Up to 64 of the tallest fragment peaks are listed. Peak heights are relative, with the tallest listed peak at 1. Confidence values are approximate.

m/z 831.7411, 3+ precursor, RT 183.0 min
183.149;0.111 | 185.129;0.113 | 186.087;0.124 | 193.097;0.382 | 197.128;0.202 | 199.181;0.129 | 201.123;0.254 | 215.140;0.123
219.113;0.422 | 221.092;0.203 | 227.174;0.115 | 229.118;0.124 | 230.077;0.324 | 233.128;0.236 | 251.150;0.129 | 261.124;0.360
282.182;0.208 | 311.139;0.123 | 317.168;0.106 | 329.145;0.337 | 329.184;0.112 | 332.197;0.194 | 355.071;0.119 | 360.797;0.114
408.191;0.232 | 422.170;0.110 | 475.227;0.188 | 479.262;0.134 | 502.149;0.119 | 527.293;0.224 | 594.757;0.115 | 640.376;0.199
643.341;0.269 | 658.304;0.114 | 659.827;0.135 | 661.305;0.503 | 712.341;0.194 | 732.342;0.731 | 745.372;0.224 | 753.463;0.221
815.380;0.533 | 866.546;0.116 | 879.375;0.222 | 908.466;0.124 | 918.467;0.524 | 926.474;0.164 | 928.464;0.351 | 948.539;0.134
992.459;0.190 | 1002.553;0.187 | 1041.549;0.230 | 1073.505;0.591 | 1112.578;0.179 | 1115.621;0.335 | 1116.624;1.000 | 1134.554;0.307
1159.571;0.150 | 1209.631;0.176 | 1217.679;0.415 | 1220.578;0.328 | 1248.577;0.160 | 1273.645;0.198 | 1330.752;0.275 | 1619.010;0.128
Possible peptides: {"DNVVFHTLM[+15.9949]FPAILM[+15.9949]AWNEGR": "secure, 99%"}
Modified residues: oxidation on M9 and oxidation on M15
Elemental formula: C113H169N29O31S2
Monoisotopic mass: 2492.1981 Da
Precursor error: +1.4 ppm
Explained intensity: 38%
Bond coverage: 11 of 20
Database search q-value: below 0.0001
Source protein: Methionine--tRNA ligase (metG, P59077)
Position in protein: 302-322
Species: Chlorobaculum tepidum
Order taken from the database: D1-N2, V4-H6, T7-L8, P11-I13, N18-R21
Interpreted peaks:
mz,ion
475.227,y4
661.305,y5
732.342,y6
879.375,y7
992.459,y8
1273.645,y11
230.077,b2
329.145,b3
712.341,b6
926.474,b8
1073.505,b9
1220.578,b10
815.380,y7-64
928.464,y8-64
1041.549,y9-64
1112.578,y10-64
1209.631,y11-64
311.139,b3-18
908.466,b8-18
282.182,int. PAI

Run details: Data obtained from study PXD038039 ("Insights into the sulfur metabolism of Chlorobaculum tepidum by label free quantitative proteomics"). The sample was prepared from Chlorobaculum tepidum TLS. Proteins were subjected to digestion with trypsin. Peptide fragmentation: HCD.